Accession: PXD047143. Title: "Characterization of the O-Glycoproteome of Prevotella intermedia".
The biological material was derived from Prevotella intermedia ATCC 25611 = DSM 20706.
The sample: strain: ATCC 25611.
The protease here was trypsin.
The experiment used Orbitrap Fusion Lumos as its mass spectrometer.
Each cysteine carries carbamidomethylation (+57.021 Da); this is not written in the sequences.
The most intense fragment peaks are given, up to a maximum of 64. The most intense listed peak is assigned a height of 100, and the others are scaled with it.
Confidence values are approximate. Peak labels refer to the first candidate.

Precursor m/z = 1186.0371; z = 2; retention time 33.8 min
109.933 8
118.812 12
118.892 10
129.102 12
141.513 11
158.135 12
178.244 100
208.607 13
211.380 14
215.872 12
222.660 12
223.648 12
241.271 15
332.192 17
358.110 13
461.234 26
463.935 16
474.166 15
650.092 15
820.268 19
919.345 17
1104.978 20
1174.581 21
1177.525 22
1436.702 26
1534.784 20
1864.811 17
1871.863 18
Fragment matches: 129.102 = y_1-H2O, 332.192 = y_3, 461.234 = y_4, 820.268 = b_7-NH3, 919.345 = b_8-NH3, 1174.581 = y_10, 1177.525 = parent-NH3^2, 1534.784 = y_13
Ranking:
1. QYDSDNNVNFVDKEELEANK (confidence 0.60)